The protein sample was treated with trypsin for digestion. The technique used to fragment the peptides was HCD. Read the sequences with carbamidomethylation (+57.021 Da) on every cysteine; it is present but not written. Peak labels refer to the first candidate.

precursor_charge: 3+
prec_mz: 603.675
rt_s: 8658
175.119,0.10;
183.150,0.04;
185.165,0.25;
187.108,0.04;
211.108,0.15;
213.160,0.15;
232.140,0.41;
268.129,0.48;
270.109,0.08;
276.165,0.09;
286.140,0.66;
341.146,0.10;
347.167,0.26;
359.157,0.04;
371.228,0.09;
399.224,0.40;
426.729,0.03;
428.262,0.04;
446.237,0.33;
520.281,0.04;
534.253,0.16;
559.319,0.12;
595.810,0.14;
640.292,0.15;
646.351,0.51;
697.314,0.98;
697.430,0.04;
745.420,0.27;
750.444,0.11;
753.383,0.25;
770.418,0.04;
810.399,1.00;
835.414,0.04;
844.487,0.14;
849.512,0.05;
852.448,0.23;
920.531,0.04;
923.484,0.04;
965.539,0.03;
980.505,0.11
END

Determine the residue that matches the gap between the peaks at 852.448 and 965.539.
The distance between the peaks is 113.091, which fits the residue mass of leucine or isoleucine (L/I), 113.084.

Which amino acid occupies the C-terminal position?
That is arginine (R).

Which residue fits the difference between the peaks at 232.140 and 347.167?
The gap comes to 115.027. The residue that fits is asparagine (N) with deamidation, residue mass 115.027.

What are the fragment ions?
y6 = 646.35 | y2 = 232.14 | int. GEIV = 399.22 | y4 = 446.24 | y7 = 745.42 | y3 = 347.17 | a2 = 185.17 | b8 = 852.45 | b2 = 213.16 | int. PLENGE = 640.29 | y8 = 844.49 | y5 = 559.32 | y1 = 175.12 | b8-NH3 = 835.41 | b9 = 965.54

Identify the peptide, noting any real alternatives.
1. IVPLENGEIVVSLVN(deam)GR, almost certain, 99%

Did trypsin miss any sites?
None.

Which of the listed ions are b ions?
b2, b8 and b9.